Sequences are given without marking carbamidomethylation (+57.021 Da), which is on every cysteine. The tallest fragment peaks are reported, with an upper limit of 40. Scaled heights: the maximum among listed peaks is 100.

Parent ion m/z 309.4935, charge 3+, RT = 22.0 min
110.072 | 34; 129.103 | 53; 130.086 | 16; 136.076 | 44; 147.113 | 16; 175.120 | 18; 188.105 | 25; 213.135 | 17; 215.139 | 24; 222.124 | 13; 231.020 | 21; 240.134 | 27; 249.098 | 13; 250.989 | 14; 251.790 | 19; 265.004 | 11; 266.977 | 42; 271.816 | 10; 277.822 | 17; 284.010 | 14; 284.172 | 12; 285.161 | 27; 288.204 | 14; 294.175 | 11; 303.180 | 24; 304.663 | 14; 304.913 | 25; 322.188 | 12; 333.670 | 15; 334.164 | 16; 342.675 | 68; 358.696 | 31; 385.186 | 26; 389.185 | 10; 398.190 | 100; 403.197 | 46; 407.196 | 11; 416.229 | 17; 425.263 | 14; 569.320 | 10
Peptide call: LEN[+0.9840]GSHIR, 0.99
PTMs: deamidation on N3
Elemental formula: C38H63N13O14
Calculated monoisotopic mass: 925.4617 Da
Mass error: -3.3 ppm
Explained intensity: 39%
Bond coverage: 6 of 7
Observed mass: 925.459 Da
Order not shown by the fragments: G4-S5
Assigned peaks:
mz,ion
398.190,y7-H2O²⁺
342.675,y6²⁺
110.072,imm H
285.161,y5²⁺
215.139,a2
175.120,y1
213.135,y3²⁺
334.164,y6-NH3²⁺
333.670,y6-H2O²⁺
288.204,y2
425.263,y3
407.196,y7²⁺
569.320,y5

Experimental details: Species of origin: Homo sapiens. Fragmented using HCD.